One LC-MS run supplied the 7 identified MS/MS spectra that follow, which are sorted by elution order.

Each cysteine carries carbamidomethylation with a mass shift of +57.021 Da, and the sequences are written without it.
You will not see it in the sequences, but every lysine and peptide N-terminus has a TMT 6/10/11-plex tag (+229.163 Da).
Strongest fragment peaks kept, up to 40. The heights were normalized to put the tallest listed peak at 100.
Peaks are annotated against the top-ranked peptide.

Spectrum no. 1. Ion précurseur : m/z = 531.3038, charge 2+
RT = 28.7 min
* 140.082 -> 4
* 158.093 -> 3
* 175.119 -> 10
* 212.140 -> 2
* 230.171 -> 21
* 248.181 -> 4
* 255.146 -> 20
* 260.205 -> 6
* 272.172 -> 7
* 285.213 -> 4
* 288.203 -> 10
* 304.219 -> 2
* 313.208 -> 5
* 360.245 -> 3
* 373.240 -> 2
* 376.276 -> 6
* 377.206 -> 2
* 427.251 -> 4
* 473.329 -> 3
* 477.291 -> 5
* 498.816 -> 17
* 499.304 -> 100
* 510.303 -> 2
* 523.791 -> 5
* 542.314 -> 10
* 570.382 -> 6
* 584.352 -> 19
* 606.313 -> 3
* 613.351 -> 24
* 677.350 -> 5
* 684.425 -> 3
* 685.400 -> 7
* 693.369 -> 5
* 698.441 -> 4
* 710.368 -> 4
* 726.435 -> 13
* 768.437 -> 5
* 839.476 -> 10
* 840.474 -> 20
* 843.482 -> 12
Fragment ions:
158.093,y1-NH3
175.119,y1
230.171,intact tag
255.146,y2-NH3
272.172,y2
377.206,b1
499.304,p-CH4SO 2+
542.314,b3-CH4SO
584.352,y5
606.313,b3
613.351,b4-CH4SO
677.350,b4
685.400,y6
726.435,b5-CH4SO
Plausible peptides:
  M(ox)TQALPR	firm
Mass error: +2.7 ppm; Explained intensity: 62%; Residues whose order the peaks leave open: none

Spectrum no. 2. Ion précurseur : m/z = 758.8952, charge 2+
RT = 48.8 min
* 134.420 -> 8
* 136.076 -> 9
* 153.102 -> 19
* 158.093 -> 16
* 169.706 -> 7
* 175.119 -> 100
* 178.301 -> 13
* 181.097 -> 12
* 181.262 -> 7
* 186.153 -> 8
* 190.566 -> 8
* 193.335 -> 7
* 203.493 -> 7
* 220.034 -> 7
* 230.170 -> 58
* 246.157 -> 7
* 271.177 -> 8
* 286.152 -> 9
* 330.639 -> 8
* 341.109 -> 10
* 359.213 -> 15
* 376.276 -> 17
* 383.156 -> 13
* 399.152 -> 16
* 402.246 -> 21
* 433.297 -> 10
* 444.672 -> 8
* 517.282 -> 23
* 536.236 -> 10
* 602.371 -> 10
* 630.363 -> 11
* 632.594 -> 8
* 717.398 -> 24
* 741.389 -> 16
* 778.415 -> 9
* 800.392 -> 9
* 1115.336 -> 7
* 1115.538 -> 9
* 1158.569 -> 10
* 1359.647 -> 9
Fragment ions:
158.093,y1-NH3
175.119,y1
230.170,intact tag
286.152,y2-NH3
359.213,b1
399.152,int(PGED)
402.246,y3
517.282,b3
602.371,a4
630.363,b4
717.398,b5
800.392,y7
1115.538,b9
1158.569,y11
Plausible peptides:
  ESALSPGEDVQR	firm
Mass error: +1.8 ppm; Explained intensity: 57%; Residues whose order the peaks leave open: S2-A3, P6-D9, V10-Q11

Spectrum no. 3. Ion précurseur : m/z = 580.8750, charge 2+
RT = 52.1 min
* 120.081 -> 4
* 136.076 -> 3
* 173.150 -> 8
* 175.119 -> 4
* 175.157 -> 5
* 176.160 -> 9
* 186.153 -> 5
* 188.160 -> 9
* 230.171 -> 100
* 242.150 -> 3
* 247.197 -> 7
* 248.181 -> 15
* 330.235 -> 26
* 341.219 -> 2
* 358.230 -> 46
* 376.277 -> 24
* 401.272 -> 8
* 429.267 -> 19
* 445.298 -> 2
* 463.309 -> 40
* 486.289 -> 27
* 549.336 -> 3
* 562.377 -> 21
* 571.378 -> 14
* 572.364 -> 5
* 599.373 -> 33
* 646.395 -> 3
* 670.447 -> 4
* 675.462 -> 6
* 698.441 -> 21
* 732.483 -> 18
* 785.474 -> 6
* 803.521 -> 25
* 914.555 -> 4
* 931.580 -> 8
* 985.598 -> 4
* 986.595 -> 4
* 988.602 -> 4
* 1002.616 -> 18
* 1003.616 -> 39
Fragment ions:
230.171,intact tag
242.150,int(AGL)
330.235,a1
341.219,int(AGLV)
358.230,b1
376.277,y1
401.272,a2
429.267,b2
445.298,y2-H2O
463.309,y2
486.289,b3
562.377,y3
571.378,a4
572.364,p-NH3 2+
599.373,b4
670.447,a5
675.462,y4
698.441,b5
732.483,y5
785.474,b6
803.521,y6
Plausible peptides:
  QAGLVSK	firm
Mass error: +2.1 ppm; Explained intensity: 75%; Residues whose order the peaks leave open: none

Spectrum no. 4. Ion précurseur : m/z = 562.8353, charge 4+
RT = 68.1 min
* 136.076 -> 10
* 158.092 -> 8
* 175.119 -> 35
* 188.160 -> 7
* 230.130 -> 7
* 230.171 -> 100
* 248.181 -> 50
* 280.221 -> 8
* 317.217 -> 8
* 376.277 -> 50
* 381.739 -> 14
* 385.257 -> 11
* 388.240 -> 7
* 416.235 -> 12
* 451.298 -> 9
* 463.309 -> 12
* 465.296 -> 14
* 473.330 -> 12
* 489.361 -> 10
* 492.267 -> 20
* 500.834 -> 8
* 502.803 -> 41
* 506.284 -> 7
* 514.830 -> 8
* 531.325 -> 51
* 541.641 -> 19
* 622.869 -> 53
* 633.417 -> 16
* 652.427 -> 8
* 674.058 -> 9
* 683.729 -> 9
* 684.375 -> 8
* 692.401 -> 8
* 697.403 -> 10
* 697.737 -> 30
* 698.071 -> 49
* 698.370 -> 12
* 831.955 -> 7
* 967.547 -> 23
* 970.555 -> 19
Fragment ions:
158.092,y1-NH3
175.119,y1
230.171,intact tag
317.217,y3 2+
381.739,y4 2+
465.296,b5 2+
502.803,y6 2+
514.830,b6 2+
622.869,b8 2+
Plausible peptides:
  KGPSTVTDLEETKR	good
Mass error: +3.5 ppm; Explained intensity: 35%; Residues whose order the peaks leave open: K1-T5, T7-D8, L9-E10, T12-K13

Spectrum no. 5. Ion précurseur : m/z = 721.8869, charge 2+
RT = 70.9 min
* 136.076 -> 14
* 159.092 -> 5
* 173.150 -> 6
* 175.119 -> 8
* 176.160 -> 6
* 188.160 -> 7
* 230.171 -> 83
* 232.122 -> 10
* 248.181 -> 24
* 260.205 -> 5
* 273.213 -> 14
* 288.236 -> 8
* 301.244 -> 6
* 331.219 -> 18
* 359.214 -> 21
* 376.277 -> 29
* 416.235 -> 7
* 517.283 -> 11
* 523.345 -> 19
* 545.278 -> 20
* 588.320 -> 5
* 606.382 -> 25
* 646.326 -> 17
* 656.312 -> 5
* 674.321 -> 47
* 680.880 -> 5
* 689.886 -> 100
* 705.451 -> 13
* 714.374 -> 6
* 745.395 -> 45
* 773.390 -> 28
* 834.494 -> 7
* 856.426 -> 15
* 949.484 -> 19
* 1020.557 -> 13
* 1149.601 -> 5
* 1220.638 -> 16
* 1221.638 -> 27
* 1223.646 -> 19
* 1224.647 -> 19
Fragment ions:
230.171,intact tag
331.219,a1
359.214,b1
376.277,y1
416.235,b2
517.283,a3
523.345,y2
545.278,b3
606.382,y3-CH4SO
646.326,a4
656.312,b4-H2O
674.321,b4
689.886,p-CH4SO 2+
705.451,y4-CH4SO
745.395,a5
773.390,b5
834.494,y5-CH4SO
856.426,b6-CH4SO
1020.557,y7-CH4SO
Plausible peptides:
  EGEEVM(ox)FK	firm
Mass error: +4.4 ppm; Explained intensity: 69%; Residues whose order the peaks leave open: none

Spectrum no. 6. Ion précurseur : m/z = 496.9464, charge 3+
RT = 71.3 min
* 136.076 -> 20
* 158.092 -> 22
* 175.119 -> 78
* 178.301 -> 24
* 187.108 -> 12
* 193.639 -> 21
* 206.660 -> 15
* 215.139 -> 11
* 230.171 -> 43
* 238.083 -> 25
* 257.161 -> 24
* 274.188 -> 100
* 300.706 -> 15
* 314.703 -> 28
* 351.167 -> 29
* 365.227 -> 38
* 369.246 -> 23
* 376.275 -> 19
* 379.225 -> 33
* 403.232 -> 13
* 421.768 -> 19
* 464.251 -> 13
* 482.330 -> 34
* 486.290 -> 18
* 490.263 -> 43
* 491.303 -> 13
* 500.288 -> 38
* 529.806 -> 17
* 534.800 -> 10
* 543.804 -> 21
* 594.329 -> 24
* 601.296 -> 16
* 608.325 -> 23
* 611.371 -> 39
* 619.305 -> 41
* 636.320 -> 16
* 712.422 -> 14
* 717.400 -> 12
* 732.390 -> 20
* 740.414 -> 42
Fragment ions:
158.092,y1-NH3
175.119,y1
193.639,b1 2+
230.171,intact tag
257.161,y2-NH3
274.188,y2
314.703,b3 2+
379.225,b4 2+
403.232,y3
482.330,b2-NH3
490.263,y4
500.288,b6 2+
534.800,b7-H2O 2+
543.804,b7 2+
601.296,y5-H2O
608.325,b8 2+
611.371,b3-NH3
619.305,y5
732.390,y6
740.414,b4-NH3
Plausible peptides:
  RIEELESEVR	firm
Mass error: +1.8 ppm; Explained intensity: 65%; Residues whose order the peaks leave open: I2-E3

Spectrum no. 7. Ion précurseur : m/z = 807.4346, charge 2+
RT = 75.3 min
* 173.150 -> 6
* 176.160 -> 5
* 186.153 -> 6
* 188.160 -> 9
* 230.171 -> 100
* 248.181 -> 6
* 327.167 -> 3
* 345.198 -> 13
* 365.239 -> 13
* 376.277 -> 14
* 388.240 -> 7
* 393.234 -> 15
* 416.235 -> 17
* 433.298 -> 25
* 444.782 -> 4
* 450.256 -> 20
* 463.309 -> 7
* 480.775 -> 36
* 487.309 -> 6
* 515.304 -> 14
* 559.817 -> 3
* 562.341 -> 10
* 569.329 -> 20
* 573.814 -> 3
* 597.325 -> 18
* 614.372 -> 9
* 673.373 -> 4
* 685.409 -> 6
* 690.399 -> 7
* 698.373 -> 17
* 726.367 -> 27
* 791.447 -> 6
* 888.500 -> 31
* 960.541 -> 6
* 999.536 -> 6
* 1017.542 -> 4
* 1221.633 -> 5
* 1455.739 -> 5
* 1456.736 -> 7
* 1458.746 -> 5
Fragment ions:
230.171,intact tag
327.167,int(PTQ)
365.239,a1
376.277,y1
393.234,b1
433.298,y2
450.256,b2
562.341,y3
569.329,a3
597.325,b3
673.373,y4-NH3
690.399,y4
698.373,a4
726.367,b4
791.447,y5
888.500,y6
999.536,y7-H2O
1017.542,y7
1221.633,y9
Plausible peptides:
  YGFEPTQEGK	firm
Mass error: +2.7 ppm; Explained intensity: 65%; Residues whose order the peaks leave open: none

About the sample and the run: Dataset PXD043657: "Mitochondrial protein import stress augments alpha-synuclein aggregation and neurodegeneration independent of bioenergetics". Derived from Mus musculus. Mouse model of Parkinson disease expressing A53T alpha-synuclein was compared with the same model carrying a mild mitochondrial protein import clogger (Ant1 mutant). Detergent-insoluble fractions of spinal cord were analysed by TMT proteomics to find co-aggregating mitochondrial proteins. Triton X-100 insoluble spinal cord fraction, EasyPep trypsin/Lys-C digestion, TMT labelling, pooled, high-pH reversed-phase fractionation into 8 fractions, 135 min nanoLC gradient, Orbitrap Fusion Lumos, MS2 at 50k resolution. Experimental condition: material: spinal cord, Triton X-100 insoluble fraction; extract: 0.5% Triton X-100 insoluble fraction. Cleavage enzyme: trypsin. Which instrument? Orbitrap Fusion Lumos.